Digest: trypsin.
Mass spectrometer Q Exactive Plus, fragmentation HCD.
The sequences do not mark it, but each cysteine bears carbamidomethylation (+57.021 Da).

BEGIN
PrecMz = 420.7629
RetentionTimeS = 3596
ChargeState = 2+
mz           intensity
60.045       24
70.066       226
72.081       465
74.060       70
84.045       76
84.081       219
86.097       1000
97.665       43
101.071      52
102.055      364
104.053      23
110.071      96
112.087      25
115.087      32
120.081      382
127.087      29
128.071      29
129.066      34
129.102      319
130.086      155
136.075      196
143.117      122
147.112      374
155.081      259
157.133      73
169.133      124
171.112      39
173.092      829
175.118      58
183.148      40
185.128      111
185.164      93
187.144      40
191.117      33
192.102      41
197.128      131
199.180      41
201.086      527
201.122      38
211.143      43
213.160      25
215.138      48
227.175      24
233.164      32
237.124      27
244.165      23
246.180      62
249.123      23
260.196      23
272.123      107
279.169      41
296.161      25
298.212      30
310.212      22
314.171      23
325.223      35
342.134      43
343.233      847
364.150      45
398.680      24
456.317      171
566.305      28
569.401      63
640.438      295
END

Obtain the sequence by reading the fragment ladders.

At charge 2+, a precursor m/z of 420.7629 gives a neutral mass of 839.511 Da.

Stepping through the y ions from the C-terminus, beginning from water plus a proton (19.018):
y1 147.112: +128.094 = K
y2 246.180: +99.068 = V
y3 343.233: +97.053 = P
y4 456.317: +113.084 = L/I
y5 569.401: +113.084 = L/I
y6 640.438: +71.037 = A
Remaining mass between the last y ion and MH+: 200.08 = maybe A + E; order not shown

b series, N-terminal residue first, counted from a proton (1.007):
b2 201.086: +200.079 = maybe A + E; order not shown
b3 272.123: +71.037 = A

These singly charged ions give only part of the sequence: [200.079]ALLPVK. I and L are not distinguished.

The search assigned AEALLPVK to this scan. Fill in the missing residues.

The gap of 200.079 is AE, calculated 200.080.
The whole peptide comes to 839.512 Da, against 839.511 measured.

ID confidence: 0.99
What each peak is: L/I immonium (86.097) | y3 (343.233) | a2 (173.092) | b2 (201.086) | V immonium (72.081) | y1 (147.112) | E immonium (102.055) | y1-H2O (129.102) | y6 (640.438) | P immonium (70.066) | K-NH3 immonium (84.081) | y4 (456.317) | y1-NH3 (130.086) | int. PV (197.128) | int. PV-CO (169.133) | int. AL (185.128) | b3 (272.123) | E-H2O immonium (84.045) | int. AL-CO (157.133) | y5 (569.401) | y2 (246.180) | int. LP (211.143) | int. LL-CO (199.180) | int. LP-CO (183.148) | y3-H2O (325.223) | int. ALL (298.212) | int. EAL-H2O (296.161) | int. LL (227.175) | int. EAL (314.171) | int. LPV (310.212)